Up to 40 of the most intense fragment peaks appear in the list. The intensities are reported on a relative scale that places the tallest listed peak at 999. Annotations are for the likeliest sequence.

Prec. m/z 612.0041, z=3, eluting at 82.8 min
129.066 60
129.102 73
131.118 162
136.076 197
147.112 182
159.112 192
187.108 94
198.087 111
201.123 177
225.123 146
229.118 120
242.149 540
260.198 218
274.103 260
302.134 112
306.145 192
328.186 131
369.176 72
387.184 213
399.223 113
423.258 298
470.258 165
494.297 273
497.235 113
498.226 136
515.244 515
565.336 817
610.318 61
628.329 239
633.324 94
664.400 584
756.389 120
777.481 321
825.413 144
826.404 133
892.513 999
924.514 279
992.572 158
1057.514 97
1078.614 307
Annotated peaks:
- y8, 892.513
- y5, 565.336
- y6, 664.400
- b2, 242.149
- b5, 515.244
- y7, 777.481
- y10, 1078.614
- y3, 423.258
- y4, 494.297
- internal-SGE, 274.103
- b6, 628.329
- y2, 260.198
- internal-SGEL, 387.184
- Imm-Y, 136.076
- internal-AAY, 306.145
- internal-SV-CO, 159.112
- y1, 147.112
- internal-DL-CO, 201.123
- b2-NH3, 225.123
- b8-H2O, 825.413
- b5-NH3, 498.226
- b8-NH3, 826.404
- internal-VDL, 328.186
- internal-DL, 229.118
- b7, 756.389
- internal-DLVA, 399.223
- b5-H2O, 497.235
- internal-SVD, 302.134
- b10, 1057.514
- internal-SV, 187.108
- y1-H2O, 129.102
- b4-NH3, 369.176
- b6-H2O, 610.318
Hits: {"LQSGELQSVDLVAAYLK": "99%"}
Calculated monoisotopic mass: 1832.9884 Da | Backbone bonds with an ion: 12 of 16 | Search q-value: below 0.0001 | Precursor neutral mass: 1832.990 Da

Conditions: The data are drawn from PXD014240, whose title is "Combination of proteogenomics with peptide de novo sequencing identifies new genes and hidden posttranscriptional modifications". The specimen is from Sordaria macrospora. The sample: strain: R19027 (wild type); genotype: wild type; genome: PRJNA391581; material: mycelium; time: 7 days; medium: BMM liquid medium; method: trypsin digestion, pH 8. Enzyme used for proteolysis: trypsin.